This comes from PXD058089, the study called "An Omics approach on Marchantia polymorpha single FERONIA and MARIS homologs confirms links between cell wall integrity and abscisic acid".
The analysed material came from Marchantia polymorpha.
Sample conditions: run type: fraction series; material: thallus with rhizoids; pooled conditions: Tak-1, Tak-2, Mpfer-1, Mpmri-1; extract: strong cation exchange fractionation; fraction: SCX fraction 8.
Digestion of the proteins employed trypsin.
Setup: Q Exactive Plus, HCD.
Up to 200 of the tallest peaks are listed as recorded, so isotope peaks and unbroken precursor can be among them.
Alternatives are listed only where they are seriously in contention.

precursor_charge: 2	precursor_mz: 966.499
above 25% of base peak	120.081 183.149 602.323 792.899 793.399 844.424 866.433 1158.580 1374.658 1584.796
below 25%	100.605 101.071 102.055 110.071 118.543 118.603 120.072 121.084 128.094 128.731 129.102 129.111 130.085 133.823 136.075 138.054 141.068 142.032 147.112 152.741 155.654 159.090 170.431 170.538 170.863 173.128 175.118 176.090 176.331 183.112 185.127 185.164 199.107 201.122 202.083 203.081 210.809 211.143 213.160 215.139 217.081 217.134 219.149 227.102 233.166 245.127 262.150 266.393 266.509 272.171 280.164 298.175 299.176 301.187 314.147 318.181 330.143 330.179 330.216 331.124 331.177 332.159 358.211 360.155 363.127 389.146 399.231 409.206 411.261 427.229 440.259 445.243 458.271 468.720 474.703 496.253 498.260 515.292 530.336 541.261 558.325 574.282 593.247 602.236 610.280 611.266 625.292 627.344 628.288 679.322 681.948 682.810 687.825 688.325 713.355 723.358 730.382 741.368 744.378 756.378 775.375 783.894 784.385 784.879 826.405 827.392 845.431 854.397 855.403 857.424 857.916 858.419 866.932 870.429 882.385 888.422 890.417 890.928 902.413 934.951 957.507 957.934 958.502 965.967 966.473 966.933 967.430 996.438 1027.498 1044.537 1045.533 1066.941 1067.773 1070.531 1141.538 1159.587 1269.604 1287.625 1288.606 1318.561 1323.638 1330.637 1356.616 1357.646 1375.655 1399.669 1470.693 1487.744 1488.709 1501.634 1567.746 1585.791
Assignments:
- y1, 175.118
- y2, 262.150
- y4, 458.271
- y5, 515.292
- y6, 602.323
- y7, 730.382
- y8, 844.424
- y9, 957.507
- y10, 1044.537
- y11, 1158.580
- y12, 1287.625
- y13, 1374.658
- y13++, 687.825
- y14, 1487.744
- y14++, 744.378
- y15, 1584.796
- y15++, 792.899
- y16++, 866.433
- b2, 201.122
- b4, 445.243
- b5, 558.325
- y4-H2O, 440.259
- y5-NH3, 498.260
- y7-NH3, 713.355
- y8-NH3, 827.392
- y12-H2O, 1269.604
- y13-NH3++, 679.322
- y15-H2O++, 783.894
- y15-NH3++, 784.385
- y16-H2O++, 857.424
- b2-H2O, 183.112
- b3-H2O, 330.179
- b4-H2O, 427.229
- b6-H2O, 627.344
- b8-H2O, 870.429
- b13-H2O, 1399.669
- a2, 173.128
- a5, 530.336
- internal PI-CO, 183.149
- internal NS, 202.083
- internal PI, 211.143
- internal SE, 217.081
- internal FP-CO, 217.134
- internal FP, 245.127
- internal PIS-H2O, 280.164
- internal PIS, 298.175
- internal SFP-H2O, 314.147
- internal SEN, 331.124
- internal SFP, 332.159
- internal FPI, 358.211
- internal PISEN, 541.261
- internal PISENS, 628.288
- Imm-Q, 101.071
- Imm-E, 102.055
- Imm-F, 120.081
- Imm-F isotope, 121.084
- internal PIS isotope, 299.176
- y13++ isotope, 688.325
- y15++ isotope, 793.399
- y8 isotope, 845.431
- y16++ isotope, 866.932
- y9 isotope, 958.502
- y10 isotope, 1045.533
- y11 isotope, 1159.587
- y13 isotope, 1375.655
- y15 isotope, 1585.791
Proposed sequence: LSFPISENSINQSGPVSR
Confidence: very high
Mods: none
Molecular formula: C83H134N24O29
Theoretical neutral mass: 1930.9749 Da
Share of listed intensity explained: 77%
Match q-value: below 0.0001
Observed mass: 1930.983 Da
Order taken from the database: L1-S2, P15-V16